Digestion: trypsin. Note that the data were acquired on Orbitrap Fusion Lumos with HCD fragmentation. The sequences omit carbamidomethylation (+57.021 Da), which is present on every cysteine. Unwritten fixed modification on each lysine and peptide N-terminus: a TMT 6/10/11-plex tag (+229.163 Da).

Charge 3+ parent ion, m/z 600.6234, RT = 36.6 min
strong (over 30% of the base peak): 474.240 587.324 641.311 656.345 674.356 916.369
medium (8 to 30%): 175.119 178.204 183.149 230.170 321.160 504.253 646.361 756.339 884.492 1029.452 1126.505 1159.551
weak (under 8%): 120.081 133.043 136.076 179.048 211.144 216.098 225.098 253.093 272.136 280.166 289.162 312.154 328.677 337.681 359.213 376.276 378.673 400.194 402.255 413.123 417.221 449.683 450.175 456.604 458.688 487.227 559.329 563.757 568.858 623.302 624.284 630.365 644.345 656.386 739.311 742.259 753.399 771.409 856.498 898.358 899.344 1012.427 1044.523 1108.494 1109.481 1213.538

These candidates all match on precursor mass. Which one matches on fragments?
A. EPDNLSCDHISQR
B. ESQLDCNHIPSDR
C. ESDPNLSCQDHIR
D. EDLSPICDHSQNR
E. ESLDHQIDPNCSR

EDLSPICDHSQNR, listed as D. Matched b and y ions by option: 2 for A, 5 for B, 2 for C, 22 for D and 6 for E.

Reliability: 99%
Ion assignments: 175.119 y1; 289.162 y2; 417.221 y3; 504.253 y4; 641.311 y5; 321.160 y5 2+; 756.339 y6; 378.673 y6 2+; 916.369 y7; 458.688 y7 2+; 1029.452 y8; 1126.505 y9; 563.757 y9 2+; 1213.538 y10; 359.213 b1; 474.240 b2; 587.324 b3; 674.356 b4; 771.409 b5; 884.492 b6; 1044.523 b7; 1159.551 b8; 272.136 y2-NH3; 400.194 y3-NH3; 487.227 y4-NH3; 623.302 y5-H2O; 624.284 y5-NH3; 312.154 y5-H2O 2+; 739.311 y6-NH3; 898.358 y7-H2O; 899.344 y7-NH3; 449.683 y7-H2O 2+; 450.175 y7-NH3 2+; 1012.427 y8-NH3; 1108.494 y9-H2O; 1109.481 y9-NH3; 656.345 b4-H2O; 753.399 b5-H2O; 559.329 a3; 646.361 a4; 856.498 a6; 183.149 PI-CO internal; 211.144 PI internal; 216.098 SQ internal; 225.098 HS internal; 253.093 DH internal; 413.123 CDH internal; 133.043 imm(C(cam)); 230.170 intact tag